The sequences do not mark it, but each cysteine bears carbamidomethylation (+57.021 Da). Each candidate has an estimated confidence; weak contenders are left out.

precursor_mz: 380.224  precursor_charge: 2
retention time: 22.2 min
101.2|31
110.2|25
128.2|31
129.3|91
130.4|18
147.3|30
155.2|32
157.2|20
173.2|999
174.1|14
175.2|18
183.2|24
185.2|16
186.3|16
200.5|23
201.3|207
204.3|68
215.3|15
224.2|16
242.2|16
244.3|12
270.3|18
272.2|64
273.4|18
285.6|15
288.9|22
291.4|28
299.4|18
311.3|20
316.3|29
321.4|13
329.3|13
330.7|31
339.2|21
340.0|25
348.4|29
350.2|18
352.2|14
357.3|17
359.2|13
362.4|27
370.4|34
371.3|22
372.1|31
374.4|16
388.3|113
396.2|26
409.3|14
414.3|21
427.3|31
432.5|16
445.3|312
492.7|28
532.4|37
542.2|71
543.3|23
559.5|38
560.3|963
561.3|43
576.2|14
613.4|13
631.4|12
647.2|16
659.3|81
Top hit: AGADLKGK - 0.60 / AQDGLKK - 0.10
More than one sequence is compatible with the scan.
Precursor neutral mass: 758.433 Da
Peaks accounted for for the first candidate:
101.2|31 = a2
110.2|25 = ?
128.2|31 = ?
129.3|91 = b2 or y1-H2O
130.4|18 = ?
147.3|30 = y1
155.2|32 = ?
157.2|20 = ?
173.2|999 = ?
174.1|14 = ?
175.2|18 = ?
183.2|24 = ?
185.2|16 = ?
186.3|16 = ?
200.5|23 = ?
201.3|207 = ?
204.3|68 = y2
215.3|15 = ?
224.2|16 = ?
242.2|16 = ?
244.3|12 = ?
270.3|18 = ?
272.2|64 = ?
273.4|18 = ?
285.6|15 = ?
288.9|22 = ?
291.4|28 = ?
299.4|18 = ?
311.3|20 = ?
316.3|29 = ?
321.4|13 = ?
329.3|13 = ?
330.7|31 = ?
339.2|21 = ?
340.0|25 = ?
348.4|29 = ?
350.2|18 = ?
352.2|14 = ?
357.3|17 = ?
359.2|13 = ?
362.4|27 = ?
370.4|34 = ?
371.3|22 = ?
372.1|31 = ?
374.4|16 = ?
388.3|113 = ?
396.2|26 = ?
409.3|14 = ?
414.3|21 = ?
427.3|31 = ?
432.5|16 = ?
445.3|312 = y4
492.7|28 = ?
532.4|37 = ?
542.2|71 = ?
543.3|23 = ?
559.5|38 = ?
560.3|963 = y5
561.3|43 = y5 isotope
576.2|14 = ?
613.4|13 = ?
631.4|12 = ?
647.2|16 = ?
659.3|81 = ?

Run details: The sample was obtained from Mus musculus. Sample details: material: retina; genotype: RhoP23H/WT heterozygous; health: retinitis pigmentosa model (autosomal dominant). Cleavage enzyme: trypsin. Fragment spectra were generated by HCD and measured on Orbitrap Fusion Lumos. Fragments were measured at unit resolution, so match them within 0.5 m/z.